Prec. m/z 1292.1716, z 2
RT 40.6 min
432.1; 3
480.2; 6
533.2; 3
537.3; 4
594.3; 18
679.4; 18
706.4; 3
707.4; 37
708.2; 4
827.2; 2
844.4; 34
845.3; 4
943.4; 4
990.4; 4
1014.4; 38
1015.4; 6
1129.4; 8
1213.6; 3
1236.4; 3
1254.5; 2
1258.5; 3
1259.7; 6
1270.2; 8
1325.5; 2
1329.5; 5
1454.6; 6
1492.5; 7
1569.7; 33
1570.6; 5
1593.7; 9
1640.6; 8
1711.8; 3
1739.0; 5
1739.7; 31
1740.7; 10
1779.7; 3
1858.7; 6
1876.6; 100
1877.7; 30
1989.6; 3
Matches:
  [TMT6plex]-HLGGIPWTYAEDAVPTLTPC[Carbamidomethyl]R, almost certain
PTMs: a TMT 6/10/11-plex tag on the N-terminus and carbamidomethylation on C20 | Formula: C114[13C]4H180N29[15N]O33S | Cleavages seen: 15 of 20 | From protein: Cytochrome b-c1 complex subunit 1, mitochondrial (UQCRC1, P31930) | Position in protein: 249-269 | Precursor neutral mass: 2582.329 Da | Residues whose order the peaks leave open: H1-L2, P15-L17, P19-R21
Peak identities: y16 (1876.6), y9 (1014.4), b5 (707.4), y7 (844.4), b12 (1569.7), b14 (1739.7), y16 13C (1877.7), a5 (679.4), b4 (594.3), b14 13C (1740.7), y14 (1593.7), y10 (1129.4), b13 (1640.6), y13 (1492.5), b11 (1454.6), y9 13C (1015.4), b2 (480.2), y16-18 (1858.7), b12 13C (1570.6), y12 (1329.5), b3 (537.3), y8 (943.4), y7 13C (845.3), b7 (990.4), b5 13C (708.2), y11 (1258.5), y3 (432.1), y15 (1779.7), y4 (533.2), a14 (1711.8), b9-18 (1236.4), y7-17 (827.2), b9 (1254.5), b10 (1325.5)

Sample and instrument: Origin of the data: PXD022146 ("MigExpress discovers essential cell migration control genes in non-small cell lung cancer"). Sample species: Homo sapiens. Experimental condition: material: cultured cells (cell lysate); medium: RPMI with 10% FBS. Protease for the digest: trypsin. Fragmentation by CID; spectra measured on Orbitrap Fusion Lumos. Fragment masses are of low resolution, good to about 0.5 m/z.